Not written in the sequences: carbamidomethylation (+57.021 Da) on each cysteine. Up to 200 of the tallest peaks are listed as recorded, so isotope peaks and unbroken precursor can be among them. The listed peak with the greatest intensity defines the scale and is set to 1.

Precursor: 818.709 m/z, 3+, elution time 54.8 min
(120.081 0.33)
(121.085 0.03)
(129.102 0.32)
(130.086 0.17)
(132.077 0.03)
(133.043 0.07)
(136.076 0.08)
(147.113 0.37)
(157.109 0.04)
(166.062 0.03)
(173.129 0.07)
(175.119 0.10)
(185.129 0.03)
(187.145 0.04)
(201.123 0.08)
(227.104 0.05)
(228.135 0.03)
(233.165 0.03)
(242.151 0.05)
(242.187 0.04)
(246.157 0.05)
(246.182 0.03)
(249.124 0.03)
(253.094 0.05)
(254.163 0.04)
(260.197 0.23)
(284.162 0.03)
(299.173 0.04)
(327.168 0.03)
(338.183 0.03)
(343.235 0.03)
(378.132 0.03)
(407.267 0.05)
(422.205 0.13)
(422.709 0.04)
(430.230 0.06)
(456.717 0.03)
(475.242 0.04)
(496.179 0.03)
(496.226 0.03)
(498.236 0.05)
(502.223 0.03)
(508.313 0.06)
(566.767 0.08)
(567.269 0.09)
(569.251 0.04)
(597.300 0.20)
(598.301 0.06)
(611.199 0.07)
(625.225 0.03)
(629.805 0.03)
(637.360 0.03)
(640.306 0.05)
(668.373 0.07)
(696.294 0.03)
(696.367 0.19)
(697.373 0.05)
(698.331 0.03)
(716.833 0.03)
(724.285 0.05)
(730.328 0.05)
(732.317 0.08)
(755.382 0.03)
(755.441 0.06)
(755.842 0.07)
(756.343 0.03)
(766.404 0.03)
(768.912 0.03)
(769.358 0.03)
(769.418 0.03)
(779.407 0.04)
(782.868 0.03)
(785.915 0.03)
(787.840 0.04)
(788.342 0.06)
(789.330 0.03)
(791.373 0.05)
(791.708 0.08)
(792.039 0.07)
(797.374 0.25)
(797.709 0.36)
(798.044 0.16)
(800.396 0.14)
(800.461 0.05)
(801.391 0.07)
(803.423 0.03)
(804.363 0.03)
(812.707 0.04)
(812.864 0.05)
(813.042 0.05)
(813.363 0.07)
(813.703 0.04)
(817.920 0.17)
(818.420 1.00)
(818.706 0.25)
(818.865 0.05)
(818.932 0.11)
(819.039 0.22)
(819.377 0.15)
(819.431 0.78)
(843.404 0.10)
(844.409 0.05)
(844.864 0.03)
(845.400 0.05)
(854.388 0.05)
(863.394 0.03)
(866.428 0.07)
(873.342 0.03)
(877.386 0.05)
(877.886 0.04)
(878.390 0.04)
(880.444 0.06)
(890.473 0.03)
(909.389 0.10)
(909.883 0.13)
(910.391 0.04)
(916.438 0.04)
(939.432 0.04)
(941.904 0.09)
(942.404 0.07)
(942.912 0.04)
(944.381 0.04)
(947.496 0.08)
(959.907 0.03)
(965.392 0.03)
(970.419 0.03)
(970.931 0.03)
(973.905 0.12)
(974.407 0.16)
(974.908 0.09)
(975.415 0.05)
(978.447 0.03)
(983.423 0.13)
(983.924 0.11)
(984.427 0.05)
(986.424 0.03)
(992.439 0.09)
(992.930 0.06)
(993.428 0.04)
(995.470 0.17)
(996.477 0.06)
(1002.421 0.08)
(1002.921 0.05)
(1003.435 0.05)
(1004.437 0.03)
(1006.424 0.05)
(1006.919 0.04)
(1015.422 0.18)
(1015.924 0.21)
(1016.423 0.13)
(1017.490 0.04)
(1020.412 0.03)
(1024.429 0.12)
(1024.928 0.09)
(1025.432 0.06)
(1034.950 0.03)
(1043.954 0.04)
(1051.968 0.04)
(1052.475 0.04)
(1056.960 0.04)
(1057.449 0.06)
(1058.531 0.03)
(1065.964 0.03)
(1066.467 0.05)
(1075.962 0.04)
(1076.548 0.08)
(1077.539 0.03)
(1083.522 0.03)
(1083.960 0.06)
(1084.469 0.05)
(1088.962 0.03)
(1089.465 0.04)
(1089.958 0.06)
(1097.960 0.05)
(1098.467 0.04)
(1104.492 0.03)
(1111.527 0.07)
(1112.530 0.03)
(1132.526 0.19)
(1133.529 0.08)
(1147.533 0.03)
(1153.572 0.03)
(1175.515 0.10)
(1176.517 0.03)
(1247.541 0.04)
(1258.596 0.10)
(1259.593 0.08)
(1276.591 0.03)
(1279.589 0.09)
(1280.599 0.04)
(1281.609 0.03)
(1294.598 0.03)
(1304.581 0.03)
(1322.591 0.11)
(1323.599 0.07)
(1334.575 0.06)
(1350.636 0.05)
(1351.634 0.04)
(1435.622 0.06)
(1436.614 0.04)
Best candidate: RPEVDVM[Oxidation]CTAFHDNEETFLK, 99%
Theoretical neutral mass: 2453.0991 Da; Explained intensity: 53%; Backbone bonds with an ion: 16 of 19; Measured neutral mass: 2453.105 Da; Order not fixed by the main ion series: R1-P2, E3-D5
Peak assignments: 120.081 -> imm(F) | 121.085 -> imm(F) isotope | 129.102 -> y1-H2O | 130.086 -> y1-NH3 | 133.043 -> imm(C(cam)) | 147.113 -> y1 | 227.104 -> int PE | 242.187 -> y2-H2O | 249.124 -> int TF | 253.094 -> int HD | 254.163 -> b2 | 260.197 -> y2 | 407.267 -> y3 | 422.205 -> b7^2+ | 422.709 -> b7^2+ isotope | 496.179 -> int HDNE | 498.236 -> y8^2+ | 502.223 -> b8^2+ | 508.313 -> y4 | 566.767 -> y9^2+ | 567.269 -> y9^2+ isotope | 597.300 -> b5 | 598.301 -> b5 isotope | 637.360 -> y5 | 640.306 -> y10^2+ | 668.373 -> a6 | 696.367 -> b6 | 697.373 -> b6 isotope | 730.328 -> b12^2+ | 766.404 -> y6 | 779.407 -> b7-CH4SO | 787.840 -> b13^2+ | 788.342 -> b13^2+ isotope | 797.374 -> prec-CH4SO^3+ | 797.709 -> prec-CH4SO^3+ isotope | 798.044 -> prec-CH4SO^3+ 2nd isotope | 812.707 -> prec-H2O^3+ | 813.042 -> prec-H2O^3+ isotope | 818.706 -> prec^3+ | 819.039 -> prec^3+ isotope | 819.377 -> prec^3+ 2nd isotope | 843.404 -> b7 | 844.409 -> b7 isotope | 844.864 -> b14^2+ | 880.444 -> y7 | 909.389 -> b15^2+ | 909.883 -> b15^2+ isotope | 910.391 -> b15^2+ 2nd isotope | 939.432 -> b8-CH4SO | 965.392 -> b16-NH3^2+ | 973.905 -> b16^2+ | 974.407 -> b16^2+ isotope | 974.908 -> b16^2+ 2nd isotope | 975.415 -> b16^2+ 3rd isotope | 978.447 -> y8-NH3 | 995.470 -> y8 | 996.477 -> y8 isotope | 1015.422 -> b17-H2O^2+ | 1015.924 -> b17-H2O^2+ isotope | 1016.423 -> b17-H2O^2+ 2nd isotope | 1024.429 -> b17^2+ | 1024.928 -> b17^2+ isotope | 1025.432 -> b17^2+ 2nd isotope | 1088.962 -> b18-H2O^2+ | 1089.465 -> b18-H2O^2+ isotope | 1089.958 -> b18-H2O^2+ 2nd isotope | 1097.960 -> b18^2+ | 1098.467 -> b18^2+ isotope | 1104.492 -> b9 | 1111.527 -> b10-CH4SO | 1112.530 -> b10-CH4SO isotope | 1132.526 -> y9 | 1133.529 -> y9 isotope | 1147.533 -> a10 | 1175.515 -> b10 | 1176.517 -> b10 isotope | 1258.596 -> b11-CH4SO | 1259.593 -> b11-CH4SO isotope | 1279.589 -> y10 | 1280.599 -> y10 isotope | 1281.609 -> y10 2nd isotope | 1294.598 -> a11 | 1304.581 -> b11-H2O | 1322.591 -> b11 | 1323.599 -> b11 isotope | 1350.636 -> y11 | 1351.634 -> y11 isotope

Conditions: Organism: Homo sapiens. Conditions of this sample: clinical group: histologically normal; time: fetal; material: gut; extract: basic reversed-phase peptide fractionation; method: basic reversed-phase fractionation, LTQ Orbitrap Elite; fraction: 01. The peptide ions were fragmented by HCD.